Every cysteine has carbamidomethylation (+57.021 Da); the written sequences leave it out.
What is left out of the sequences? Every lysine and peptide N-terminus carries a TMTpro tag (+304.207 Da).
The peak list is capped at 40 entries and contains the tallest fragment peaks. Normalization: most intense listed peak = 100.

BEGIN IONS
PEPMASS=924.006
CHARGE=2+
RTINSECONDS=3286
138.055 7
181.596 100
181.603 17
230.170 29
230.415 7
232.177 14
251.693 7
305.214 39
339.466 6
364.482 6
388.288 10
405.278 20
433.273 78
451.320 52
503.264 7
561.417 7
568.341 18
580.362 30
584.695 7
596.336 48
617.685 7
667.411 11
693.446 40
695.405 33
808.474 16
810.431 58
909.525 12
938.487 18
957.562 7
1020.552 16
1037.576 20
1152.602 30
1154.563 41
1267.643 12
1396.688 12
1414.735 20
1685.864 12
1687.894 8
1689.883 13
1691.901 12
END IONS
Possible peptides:
1. QYVDQTDLEK (prob. 99%)
Modifications: only the fixed ones; Monoisotopic mass: 1845.9969 Da; Share of listed intensity explained: 69%; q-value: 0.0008; Source protein: Hydroxymethylglutaryl-CoA synthase, mitochondrial (Hmgcs2, P54869); Residues: 66-75; Precursor neutral mass: 1845.997 Da; Termini: one end was not made by the enzyme
Peaks accounted for: 305.21 [tag ion], 405.28 [a1], 433.27 [b1], 451.32 [y1], 568.34 [a2], 580.36 [y2], 596.34 [b2], 667.41 [a3], 693.45 [y3], 695.41 [b3], 808.47 [y4], 810.43 [b4], 909.53 [y5], 938.49 [b5], 1020.55 [y6-NH3], 1037.58 [y6], 1152.60 [y7], 1154.56 [b7], 1267.64 [b8], 1396.69 [b9], 1414.74 [y9]

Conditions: Sample species: Mus musculus. Mouse liver proteins digested with trypsin, peptides labelled with TMTpro 16-plex, pooled 1:1 across channels, C18 SPE; Orbitrap Eclipse LC-MS with hrMS2, SPS-MS3 or RTS-MS3 acquisition, with or without FAIMS. Sample details: material: liver; mixed channels: liver from 8 mouse strains (129S1/SvImJ, A/J, C57BL/6J, CAST/EiJ, NOD/ShiLtJ, NZO/HlLtJ, PWK/PhJ, WSB/EiJ). The peptides result from digestion with trypsin. Acquisition details: instrument Orbitrap Eclipse, fragmentation HCD.